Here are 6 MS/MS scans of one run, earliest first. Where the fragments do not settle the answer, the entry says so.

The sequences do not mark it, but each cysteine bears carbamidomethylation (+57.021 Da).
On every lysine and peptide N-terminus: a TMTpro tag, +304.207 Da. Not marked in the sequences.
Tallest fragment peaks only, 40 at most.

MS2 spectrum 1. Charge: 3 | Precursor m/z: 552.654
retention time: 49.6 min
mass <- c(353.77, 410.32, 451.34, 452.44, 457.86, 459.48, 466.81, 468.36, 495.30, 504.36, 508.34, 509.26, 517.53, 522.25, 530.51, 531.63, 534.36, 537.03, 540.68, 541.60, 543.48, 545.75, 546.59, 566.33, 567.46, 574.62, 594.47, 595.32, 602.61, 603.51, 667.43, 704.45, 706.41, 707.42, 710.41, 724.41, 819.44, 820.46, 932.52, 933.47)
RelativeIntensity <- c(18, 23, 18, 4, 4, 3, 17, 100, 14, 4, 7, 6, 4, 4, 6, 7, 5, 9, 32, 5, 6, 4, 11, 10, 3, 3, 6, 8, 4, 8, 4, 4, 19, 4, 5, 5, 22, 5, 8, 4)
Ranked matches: {"QASLDLGTDK": "very high"}
Molecular formula: C59[13C]14H124N14[15N]4O24
Monoisotopic mass: 1654.9387 Da
Bond coverage: 7 of 9
Protein match: ATP-dependent RNA helicase DDX1 (DDX1, Q92499)
Interpreted peaks: y1 (451.34), y2 (566.33), y3 (667.43), y4 (724.41), b2 (504.36), b4 (704.45), b5 (819.44), b6 (932.52), b6++ (466.81), b7++ (495.30), b8++ (545.75), y4-H2O (706.41), b8-H2O++ (537.03), b5++ or y5-H2O++ (410.32), b9++ or y9-H2O++ (603.51), precursor-H2O+++ (546.59), y1 13C (452.44), y2 13C (567.46), b6 13C (933.47)

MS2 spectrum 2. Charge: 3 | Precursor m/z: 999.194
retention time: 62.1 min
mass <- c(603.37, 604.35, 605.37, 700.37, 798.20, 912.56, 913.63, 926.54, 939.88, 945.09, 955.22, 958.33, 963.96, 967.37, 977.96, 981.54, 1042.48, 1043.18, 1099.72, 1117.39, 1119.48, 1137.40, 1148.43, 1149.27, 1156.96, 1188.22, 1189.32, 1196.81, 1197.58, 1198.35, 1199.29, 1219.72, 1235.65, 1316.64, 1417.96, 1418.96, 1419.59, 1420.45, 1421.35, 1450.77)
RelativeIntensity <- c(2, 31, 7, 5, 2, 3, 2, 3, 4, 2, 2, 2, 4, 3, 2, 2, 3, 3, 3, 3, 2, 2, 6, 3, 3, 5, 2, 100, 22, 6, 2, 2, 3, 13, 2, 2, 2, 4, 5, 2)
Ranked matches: {"ALDPPNPNCYVCASKPEVTVR": "high"}
Molecular formula: C118[13C]14H213N31[15N]4O39S2
Monoisotopic mass: 2994.5552 Da
Bond coverage: 7 of 20
Protein match: SUMO-activating enzyme subunit 2 (UBA2, Q9UBT2)
Interpreted peaks: y5 (603.37), y6 (700.37), y8 (1219.72), y10 (1450.77), y15++ (1042.48), y16++ (1099.72), y18++ (1196.81), b3 (604.35), b6 (912.56), b3 13C (605.37), b6 13C (913.63)

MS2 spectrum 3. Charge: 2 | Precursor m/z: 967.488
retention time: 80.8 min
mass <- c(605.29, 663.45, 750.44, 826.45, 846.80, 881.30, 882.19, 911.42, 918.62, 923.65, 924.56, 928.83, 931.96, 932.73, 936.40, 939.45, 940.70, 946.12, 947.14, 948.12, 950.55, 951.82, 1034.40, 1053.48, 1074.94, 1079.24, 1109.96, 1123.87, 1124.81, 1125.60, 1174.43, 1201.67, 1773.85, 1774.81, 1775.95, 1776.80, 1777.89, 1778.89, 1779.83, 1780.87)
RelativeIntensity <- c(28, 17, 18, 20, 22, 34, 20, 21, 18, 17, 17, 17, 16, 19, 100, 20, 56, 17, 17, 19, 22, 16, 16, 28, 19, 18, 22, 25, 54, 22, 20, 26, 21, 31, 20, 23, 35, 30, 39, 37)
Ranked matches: {"SAAEYNIFEGMELR": "low"}
Interpreted peaks: y5 (605.29), y7 (881.30), b4 (663.45), b5 (826.45), b6 (940.70), b7 (1053.48), y7 13C (882.19)

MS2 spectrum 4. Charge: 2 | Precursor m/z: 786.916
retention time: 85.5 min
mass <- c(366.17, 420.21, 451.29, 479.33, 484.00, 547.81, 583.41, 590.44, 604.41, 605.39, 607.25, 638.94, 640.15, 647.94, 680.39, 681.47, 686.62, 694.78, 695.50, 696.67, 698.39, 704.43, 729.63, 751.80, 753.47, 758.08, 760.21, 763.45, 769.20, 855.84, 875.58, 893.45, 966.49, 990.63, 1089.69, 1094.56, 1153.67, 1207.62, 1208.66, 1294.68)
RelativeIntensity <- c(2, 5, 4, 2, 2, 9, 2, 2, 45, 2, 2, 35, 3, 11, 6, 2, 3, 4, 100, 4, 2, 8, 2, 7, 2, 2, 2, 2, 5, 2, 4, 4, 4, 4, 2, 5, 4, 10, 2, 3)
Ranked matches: {"DPYTGQQISLF": "high"}
Molecular formula: C66[13C]7H110N14[15N]2O22
Monoisotopic mass: 1571.8156 Da
Bond coverage: 6 of 10
Interpreted peaks: y3 (366.17), y4 (479.33), y5 (607.25), y8 (893.45), y10 (1153.67), b1 (420.21), b3 (680.39), b6 (966.49), b7 (1094.56), b8 (1207.62), b9 (1294.68), y8-H2O (875.58), b4-H2O (763.45), a4 (753.47), b3 13C (681.47), b8 13C (1208.66)

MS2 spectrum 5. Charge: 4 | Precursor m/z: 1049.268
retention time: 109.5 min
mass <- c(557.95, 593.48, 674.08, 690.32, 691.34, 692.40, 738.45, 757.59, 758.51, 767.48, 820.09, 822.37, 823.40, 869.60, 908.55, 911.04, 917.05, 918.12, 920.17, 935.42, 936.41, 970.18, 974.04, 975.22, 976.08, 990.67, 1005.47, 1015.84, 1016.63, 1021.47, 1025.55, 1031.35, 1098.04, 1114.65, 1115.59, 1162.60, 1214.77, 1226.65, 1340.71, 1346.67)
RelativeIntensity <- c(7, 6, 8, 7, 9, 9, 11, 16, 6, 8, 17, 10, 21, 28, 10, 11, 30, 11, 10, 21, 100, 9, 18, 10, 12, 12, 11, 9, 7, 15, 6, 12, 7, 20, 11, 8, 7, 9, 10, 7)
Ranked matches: {"QQLVELVAEQADLEQTFNPSDPDCVDRLLQ(deam)CTR as its M+1 isotope": "low"}
Interpreted peaks: y12++ (767.48), y15++ (917.05), y16++ (974.04), y20++ (1226.65), y22++ (1340.71), b7 (1114.65), b7++ (557.95), b8++ (593.48), b11++ (757.59), b14++ (936.41), b7 13C (1115.59)

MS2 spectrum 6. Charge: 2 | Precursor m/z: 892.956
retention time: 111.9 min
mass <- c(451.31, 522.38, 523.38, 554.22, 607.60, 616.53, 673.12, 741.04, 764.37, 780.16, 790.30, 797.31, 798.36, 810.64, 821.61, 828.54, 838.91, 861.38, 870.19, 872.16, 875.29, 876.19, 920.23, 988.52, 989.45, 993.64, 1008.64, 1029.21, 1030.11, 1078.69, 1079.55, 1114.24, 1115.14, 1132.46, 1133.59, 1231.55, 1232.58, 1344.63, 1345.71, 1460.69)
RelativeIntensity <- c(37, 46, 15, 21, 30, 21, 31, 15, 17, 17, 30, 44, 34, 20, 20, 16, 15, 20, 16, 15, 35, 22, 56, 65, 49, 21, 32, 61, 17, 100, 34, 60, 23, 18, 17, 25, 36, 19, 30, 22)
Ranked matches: {"ALADDVVGSVLDCF": "moderate"}
Interpreted peaks: y4 (554.22), y7 (797.31), b5 (790.30), b7 (988.52), b9 (1132.46), b10 (1231.55), b11 (1344.63), a6 (861.38), b7 13C (989.45)

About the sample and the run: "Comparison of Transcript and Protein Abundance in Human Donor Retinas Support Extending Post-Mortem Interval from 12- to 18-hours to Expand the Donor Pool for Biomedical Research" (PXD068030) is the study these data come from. The biological material was derived from Homo sapiens. The sample: material: retina (macular punch inferior to fovea); mixed in multiplex: post-mortem interval 12 h and 18 h, 7 donors; fraction: high pH fraction 24% acetonitrile. Proteins were proteolysed with trypsin. Instrument and fragmentation method: Orbitrap Eclipse, CID. The fragment scans are low resolution (about ±0.5 m/z).